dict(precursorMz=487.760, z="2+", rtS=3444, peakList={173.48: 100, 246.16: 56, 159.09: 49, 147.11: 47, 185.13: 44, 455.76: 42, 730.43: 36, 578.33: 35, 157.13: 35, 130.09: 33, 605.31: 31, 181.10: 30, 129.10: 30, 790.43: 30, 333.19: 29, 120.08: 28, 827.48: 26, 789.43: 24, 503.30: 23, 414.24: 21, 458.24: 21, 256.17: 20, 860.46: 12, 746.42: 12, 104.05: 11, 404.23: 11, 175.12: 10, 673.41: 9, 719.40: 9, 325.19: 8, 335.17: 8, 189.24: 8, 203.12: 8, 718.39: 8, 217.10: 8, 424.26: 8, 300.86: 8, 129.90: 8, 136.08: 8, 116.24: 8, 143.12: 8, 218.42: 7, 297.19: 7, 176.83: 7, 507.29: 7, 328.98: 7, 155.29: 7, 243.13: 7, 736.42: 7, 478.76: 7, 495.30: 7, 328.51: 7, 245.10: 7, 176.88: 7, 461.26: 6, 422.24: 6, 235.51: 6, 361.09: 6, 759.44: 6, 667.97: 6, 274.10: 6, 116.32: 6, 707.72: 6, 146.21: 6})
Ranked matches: {"M[Oxidation]PGGIVAWK": "high, 99%"}
Molecular formula: C45H71N11O11S
Calculated mass: 973.5055 Da
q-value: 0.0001
Organism: Nitratidesulfovibrio vulgaris
Residues whose order the peaks leave open: G4-I5
Peak annotations: 104.05 immonium M | 129.10 y1-18 | 130.09 y1-17 | 147.11 y1 | 159.09 immonium W | 181.10 b2-64 | 217.10 a2 | 245.10 b2 | 325.19 internal PGGI | 333.19 y2 | 404.23 y3 | 414.24 y8^2 | 424.26 internal PGGIV | 455.76 precursor-64^2 | 478.76 precursor-18^2 | 495.30 internal PGGIVA | 503.30 y4 | 507.29 b6-64 | 578.33 b7-64 | 673.41 y6 | 730.43 y7 | 827.48 y8

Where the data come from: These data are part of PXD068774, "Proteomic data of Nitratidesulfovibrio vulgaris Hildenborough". The specimen is from Nitratidesulfovibrio vulgaris str. Hildenborough. Experimental condition: strain: Hildenborough DSM 644; material: whole cell pellet; treatment: no sulfamethoxazole; dose: 0 µM; medium: hydrogen, acetate, sulfate; time: day 31, late stationary phase; extract: tryptic digest of crude extract. The digestion used trypsin. Run on Orbitrap Fusion, fragmented with HCD.